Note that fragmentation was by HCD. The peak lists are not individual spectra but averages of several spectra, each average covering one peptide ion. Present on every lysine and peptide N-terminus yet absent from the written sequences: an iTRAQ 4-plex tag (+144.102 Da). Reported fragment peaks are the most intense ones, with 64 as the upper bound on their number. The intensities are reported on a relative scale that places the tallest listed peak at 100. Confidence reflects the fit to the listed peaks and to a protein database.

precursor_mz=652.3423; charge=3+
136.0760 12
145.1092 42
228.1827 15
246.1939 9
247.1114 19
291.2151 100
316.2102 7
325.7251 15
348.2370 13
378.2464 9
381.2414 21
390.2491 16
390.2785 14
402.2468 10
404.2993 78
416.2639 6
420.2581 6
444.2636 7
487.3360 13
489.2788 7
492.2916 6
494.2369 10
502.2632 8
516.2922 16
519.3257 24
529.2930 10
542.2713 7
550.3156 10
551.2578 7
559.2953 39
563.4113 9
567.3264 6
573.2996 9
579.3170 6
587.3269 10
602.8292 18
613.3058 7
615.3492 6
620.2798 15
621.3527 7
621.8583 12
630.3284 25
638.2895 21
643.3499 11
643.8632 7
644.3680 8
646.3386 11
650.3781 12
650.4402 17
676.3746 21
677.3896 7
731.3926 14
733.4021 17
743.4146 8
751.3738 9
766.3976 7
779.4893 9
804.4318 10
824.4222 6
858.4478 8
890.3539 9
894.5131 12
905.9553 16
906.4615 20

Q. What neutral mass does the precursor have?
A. Take the m/z, subtract 1.00728, multiply what remains by 3, and you get 1954.005 Da.

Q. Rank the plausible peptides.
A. YGEGSIFYDESKK
Est. probability: 99%

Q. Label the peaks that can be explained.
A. y1 291.2151; whole tag 145.1092; y4-H2O 2+ 381.2414; b5 638.2895; y7 2+ 602.8292; y3 650.4402; y4 2+ 390.2491; y3 2+ 325.7251; b5-H2O 620.2798; y10 2+ 731.3926; y5 894.5131; imm. Y 136.0760; prec-H2O 3+ 646.3386; b3 494.2369; y6 2+ 529.2930; y4 779.4893; b6 751.3738; y2 563.4113; b4 551.2578; int. ESK 489.2788; y12 2+ 824.4222

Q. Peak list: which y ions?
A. y1, y2, y3, y4, y5, y6, y7, y10 and y12.

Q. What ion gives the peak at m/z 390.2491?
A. What appears at m/z 390.2491 is y4 2+, namely the last 4 residues (ESKK), charge 2+.